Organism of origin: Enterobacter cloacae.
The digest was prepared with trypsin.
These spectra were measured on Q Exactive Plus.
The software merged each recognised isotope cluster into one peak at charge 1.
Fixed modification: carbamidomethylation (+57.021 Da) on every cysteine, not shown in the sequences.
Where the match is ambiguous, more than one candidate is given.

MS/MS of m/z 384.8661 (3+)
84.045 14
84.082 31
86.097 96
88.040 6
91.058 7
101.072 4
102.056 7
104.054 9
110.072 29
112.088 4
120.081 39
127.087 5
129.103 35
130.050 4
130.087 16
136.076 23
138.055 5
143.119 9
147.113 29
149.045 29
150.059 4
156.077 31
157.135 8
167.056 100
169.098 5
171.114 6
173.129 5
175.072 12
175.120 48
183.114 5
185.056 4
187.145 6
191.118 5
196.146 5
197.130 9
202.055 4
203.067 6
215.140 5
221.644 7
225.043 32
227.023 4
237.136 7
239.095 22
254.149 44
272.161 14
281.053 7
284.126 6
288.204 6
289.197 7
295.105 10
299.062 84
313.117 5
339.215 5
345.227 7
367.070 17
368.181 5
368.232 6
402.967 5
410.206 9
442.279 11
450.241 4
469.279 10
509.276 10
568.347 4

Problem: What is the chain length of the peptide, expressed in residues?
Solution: Peptide length = 10 residues.

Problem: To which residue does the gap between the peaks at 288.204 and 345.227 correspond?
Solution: Subtraction gives 57.023, which matches the residue mass of glycine (G) (57.021).

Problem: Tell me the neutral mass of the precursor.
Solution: In daltons, 1151.576, from (m/z − 1.00728) × 3.

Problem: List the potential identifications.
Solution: MVHVDEPGIR
Est. probability: 0.95

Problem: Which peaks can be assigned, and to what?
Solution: 84.045 Imm-E-H2O, 86.097 Imm-L/I, 88.040 Imm-D, 102.056 Imm-E, 104.054 Imm-M, 110.072 Imm-H, 112.088 Imm-R-NH3, 175.120 y1, 221.644 y4++, 284.126 int EPG, 288.204 y2, 345.227 y3, 368.181 b3, 442.279 y4

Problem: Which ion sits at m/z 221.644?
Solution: m/z 221.644 is y4++: the last 4 residues (PGIR), charge 2+.

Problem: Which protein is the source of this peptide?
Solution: tRNA-dihydrouridine synthase B (dus_1, A0A144GIP6), residues 58 to 67.

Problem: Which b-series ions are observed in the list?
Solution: b3.

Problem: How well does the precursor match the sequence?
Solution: The theoretical m/z is 384.8659, which gives an error of +0.6 ppm.